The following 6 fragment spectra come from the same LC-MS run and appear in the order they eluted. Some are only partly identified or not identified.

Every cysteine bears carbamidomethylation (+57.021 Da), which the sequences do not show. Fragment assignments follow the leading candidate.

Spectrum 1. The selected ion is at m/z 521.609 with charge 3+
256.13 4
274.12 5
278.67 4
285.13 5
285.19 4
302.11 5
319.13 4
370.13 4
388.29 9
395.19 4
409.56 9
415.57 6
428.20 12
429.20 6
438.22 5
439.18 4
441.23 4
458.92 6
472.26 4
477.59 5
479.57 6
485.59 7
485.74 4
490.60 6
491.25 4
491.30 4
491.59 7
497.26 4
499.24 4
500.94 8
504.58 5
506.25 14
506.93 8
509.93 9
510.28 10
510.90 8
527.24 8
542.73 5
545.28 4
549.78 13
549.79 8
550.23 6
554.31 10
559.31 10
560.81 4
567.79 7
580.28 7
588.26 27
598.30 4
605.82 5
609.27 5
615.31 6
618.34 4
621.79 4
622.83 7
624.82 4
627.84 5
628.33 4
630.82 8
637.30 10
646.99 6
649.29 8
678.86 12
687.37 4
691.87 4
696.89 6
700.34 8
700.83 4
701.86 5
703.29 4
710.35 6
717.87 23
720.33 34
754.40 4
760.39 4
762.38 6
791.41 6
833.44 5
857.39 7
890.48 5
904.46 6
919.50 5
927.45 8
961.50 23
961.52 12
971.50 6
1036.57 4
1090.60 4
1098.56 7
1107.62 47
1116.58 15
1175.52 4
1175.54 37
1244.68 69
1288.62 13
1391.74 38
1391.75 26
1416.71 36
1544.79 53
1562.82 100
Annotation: no ion series assigned
ID: not identified

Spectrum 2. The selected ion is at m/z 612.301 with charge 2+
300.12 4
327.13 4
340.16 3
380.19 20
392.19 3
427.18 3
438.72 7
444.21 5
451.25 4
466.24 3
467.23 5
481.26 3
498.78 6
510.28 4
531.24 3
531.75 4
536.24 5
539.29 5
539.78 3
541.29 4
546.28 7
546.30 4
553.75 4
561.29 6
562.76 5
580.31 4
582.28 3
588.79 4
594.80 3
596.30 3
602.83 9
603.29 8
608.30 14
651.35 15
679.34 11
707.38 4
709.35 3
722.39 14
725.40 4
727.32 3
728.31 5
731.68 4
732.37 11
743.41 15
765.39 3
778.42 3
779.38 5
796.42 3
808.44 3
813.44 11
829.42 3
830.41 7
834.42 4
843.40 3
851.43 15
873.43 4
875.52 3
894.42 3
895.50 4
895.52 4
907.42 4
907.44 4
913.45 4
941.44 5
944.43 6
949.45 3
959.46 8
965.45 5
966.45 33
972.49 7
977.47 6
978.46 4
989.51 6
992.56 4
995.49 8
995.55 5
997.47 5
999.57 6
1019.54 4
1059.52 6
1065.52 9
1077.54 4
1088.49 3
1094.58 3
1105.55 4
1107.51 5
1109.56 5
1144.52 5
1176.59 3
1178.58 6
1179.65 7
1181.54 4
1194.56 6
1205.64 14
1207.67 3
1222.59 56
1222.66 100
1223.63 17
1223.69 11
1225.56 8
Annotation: no ion series assigned
ID: no peptide assigned

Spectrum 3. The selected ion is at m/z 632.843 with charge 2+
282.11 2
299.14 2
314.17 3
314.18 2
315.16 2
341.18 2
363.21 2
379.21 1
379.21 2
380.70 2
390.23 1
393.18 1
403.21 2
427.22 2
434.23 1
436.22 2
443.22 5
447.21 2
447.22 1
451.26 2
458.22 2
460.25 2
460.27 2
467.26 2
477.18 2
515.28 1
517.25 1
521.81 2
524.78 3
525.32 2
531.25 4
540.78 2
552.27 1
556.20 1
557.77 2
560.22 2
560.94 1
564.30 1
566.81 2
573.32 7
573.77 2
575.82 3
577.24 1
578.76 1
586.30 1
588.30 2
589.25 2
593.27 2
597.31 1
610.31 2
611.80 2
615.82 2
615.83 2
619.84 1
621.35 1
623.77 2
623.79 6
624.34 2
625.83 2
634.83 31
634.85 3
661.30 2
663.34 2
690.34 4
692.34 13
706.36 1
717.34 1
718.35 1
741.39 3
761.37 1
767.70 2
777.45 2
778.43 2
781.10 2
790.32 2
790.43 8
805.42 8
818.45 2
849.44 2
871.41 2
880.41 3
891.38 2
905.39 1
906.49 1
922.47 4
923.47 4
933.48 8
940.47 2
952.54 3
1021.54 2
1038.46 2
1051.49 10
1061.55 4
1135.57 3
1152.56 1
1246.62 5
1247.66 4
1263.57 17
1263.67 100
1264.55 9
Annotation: 460.25 -> y4 | 593.27 -> b5 | 692.34 -> b6 +V | 805.42 -> b7 +L | 403.21 -> b7^2 | 933.48 -> b8 +Q | 1061.55 -> b9 +Q | 315.16 -> y3-17 | 443.22 -> y4-17 | 818.45 -> y7-17 | 566.81 -> y10-17^2
ID: DRASYVLQQGK
Match probability: 0.55
Next best: other, 0.45

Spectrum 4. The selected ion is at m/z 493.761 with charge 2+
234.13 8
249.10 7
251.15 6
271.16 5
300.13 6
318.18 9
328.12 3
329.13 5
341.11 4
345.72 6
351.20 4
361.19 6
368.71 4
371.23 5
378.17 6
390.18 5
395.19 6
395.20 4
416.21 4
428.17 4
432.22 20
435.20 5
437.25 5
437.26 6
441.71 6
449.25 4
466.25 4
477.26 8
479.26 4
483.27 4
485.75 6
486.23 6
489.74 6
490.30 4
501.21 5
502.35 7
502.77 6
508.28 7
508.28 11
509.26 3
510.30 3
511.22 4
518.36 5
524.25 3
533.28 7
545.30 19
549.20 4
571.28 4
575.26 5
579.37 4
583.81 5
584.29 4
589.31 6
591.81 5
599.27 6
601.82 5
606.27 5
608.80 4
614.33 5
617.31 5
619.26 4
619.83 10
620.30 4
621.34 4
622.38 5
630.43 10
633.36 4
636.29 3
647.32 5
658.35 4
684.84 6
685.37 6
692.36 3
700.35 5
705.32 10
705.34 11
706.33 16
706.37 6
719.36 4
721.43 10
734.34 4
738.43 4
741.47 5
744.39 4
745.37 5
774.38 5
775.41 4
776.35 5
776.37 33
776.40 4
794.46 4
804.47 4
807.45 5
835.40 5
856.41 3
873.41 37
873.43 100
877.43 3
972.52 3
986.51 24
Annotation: no ion series assigned
ID: unassigned

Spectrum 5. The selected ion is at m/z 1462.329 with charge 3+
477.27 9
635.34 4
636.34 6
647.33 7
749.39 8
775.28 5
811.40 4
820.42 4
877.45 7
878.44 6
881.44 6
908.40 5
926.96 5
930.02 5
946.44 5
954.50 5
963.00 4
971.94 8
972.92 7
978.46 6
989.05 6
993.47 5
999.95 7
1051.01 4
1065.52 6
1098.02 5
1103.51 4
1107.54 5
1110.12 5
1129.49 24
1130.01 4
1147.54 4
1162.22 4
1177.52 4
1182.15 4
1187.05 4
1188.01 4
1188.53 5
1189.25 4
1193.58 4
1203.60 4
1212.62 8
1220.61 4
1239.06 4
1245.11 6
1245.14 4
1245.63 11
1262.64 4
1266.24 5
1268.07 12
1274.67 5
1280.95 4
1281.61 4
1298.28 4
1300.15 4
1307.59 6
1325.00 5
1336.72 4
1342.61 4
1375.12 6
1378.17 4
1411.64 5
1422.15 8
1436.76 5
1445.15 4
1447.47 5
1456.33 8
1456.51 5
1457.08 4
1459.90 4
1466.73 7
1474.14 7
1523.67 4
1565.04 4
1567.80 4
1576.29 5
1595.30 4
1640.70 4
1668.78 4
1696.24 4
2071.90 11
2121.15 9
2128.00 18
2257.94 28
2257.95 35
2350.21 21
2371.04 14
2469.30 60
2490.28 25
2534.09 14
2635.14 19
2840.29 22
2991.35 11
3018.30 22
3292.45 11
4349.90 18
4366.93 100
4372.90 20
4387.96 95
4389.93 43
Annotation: no ion series assigned
ID: unidentified

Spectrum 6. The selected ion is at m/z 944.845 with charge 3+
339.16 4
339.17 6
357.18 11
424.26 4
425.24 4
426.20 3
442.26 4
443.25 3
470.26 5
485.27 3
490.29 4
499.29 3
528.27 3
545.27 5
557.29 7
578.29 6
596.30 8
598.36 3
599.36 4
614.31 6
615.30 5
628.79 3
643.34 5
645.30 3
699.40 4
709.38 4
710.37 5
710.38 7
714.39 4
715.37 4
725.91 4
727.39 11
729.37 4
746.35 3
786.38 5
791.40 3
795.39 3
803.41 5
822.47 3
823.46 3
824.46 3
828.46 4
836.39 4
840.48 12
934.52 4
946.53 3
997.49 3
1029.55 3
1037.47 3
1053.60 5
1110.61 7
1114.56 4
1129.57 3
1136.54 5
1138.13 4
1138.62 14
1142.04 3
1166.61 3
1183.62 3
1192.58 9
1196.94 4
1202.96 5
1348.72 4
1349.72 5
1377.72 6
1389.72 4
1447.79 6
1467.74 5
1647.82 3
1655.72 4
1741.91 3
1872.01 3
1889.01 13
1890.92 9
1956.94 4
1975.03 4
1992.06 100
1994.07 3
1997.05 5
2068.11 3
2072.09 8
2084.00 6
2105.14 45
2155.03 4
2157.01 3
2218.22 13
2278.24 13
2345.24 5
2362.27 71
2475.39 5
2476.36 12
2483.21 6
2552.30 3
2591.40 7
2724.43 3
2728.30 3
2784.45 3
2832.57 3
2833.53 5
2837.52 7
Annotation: no ion series assigned
ID: no confident match
A peptide near this m/z would explain some peaks: EINLSGIIPGNYIVAIETTTQTINKK (3+, m/z 944.19): 357.18 -> b3 | 557.29 -> b5 | 614.31 -> b6 | 727.39 -> b7 | 840.48 -> b8

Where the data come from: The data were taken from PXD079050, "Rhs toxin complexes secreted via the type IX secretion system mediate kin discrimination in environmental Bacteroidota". Material from Chryseobacterium nematophagum was analysed. Sample conditions: material: culture supernatant (secreted proteins); genotype: wild type; time: overnight culture; extract: TCA precipitation. Digestion was done with trypsin. The data come from timsTOF HT.